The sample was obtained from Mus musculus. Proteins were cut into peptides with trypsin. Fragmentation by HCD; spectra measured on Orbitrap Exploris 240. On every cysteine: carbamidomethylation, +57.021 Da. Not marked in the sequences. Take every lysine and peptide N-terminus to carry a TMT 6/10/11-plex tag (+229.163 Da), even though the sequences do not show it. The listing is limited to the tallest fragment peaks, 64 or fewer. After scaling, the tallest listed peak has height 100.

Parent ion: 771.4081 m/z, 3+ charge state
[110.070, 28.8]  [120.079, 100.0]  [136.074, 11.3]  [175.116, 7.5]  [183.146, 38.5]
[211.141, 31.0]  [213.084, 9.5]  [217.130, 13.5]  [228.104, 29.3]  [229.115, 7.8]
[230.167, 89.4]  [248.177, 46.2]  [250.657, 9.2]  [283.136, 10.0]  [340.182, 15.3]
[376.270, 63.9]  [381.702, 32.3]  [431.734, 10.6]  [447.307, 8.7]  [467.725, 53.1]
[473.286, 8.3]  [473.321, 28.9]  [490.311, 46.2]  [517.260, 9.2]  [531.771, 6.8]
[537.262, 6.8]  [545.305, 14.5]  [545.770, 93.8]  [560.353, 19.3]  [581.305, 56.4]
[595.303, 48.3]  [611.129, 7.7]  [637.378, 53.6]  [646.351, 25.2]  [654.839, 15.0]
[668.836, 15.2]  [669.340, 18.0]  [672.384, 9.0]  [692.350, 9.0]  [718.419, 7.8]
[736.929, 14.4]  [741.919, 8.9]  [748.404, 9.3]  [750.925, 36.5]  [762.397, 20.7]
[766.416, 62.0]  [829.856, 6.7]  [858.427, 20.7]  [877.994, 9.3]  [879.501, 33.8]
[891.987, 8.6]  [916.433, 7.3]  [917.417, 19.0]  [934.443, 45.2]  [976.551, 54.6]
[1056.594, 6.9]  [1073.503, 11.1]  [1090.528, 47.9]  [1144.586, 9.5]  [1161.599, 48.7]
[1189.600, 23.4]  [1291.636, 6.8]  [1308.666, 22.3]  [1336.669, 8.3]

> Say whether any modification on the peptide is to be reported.
No, none to report.

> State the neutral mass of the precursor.
The expression (m/z − 1.00728) × 3 evaluates to 2311.202 Da.

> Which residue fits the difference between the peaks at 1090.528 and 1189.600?
The step is 99.072; valine (V) has residue mass 99.068 and matches it.

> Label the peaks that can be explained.
376.270: y(1) | 490.311: y(2) | 637.378: y(3) | 766.416: y(4) | 879.501: y(5) | 976.551: y(6) | 250.657: b(2)²⁺ | 762.397: b(4) | 381.702: b(4)²⁺ | 934.443: b(6) | 467.725: b(6)²⁺ | 517.260: b(7)²⁺ | 1090.528: b(8) | 545.770: b(8)²⁺ | 1189.600: b(9) | 595.303: b(9)²⁺ | 1336.669: b(10) | 668.836: b(10)²⁺ | 473.286: y(2)-NH3 | 748.404: y(4)-H2O | 916.433: b(6)-H2O | 917.417: b(6)-NH3 | 1073.503: b(8)-NH3 | 1161.599: a(9) | 1308.666: a(10) | 183.146: PL-CO internal | 211.141: PL internal | 340.182: PLE internal | 120.079: immonium F | 230.167: intact tag | 669.340: b(10)²⁺ M+1

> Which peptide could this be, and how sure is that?
NRFDGDVGVFPLEFNK
ID confidence: 99%
Other possibilities: none

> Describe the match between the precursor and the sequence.
Referenced to the computed m/z of 771.4195, the error is -14.8 ppm.

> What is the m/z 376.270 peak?
The ion y(1) accounts for m/z 376.270: the last residue (K), charge 1+.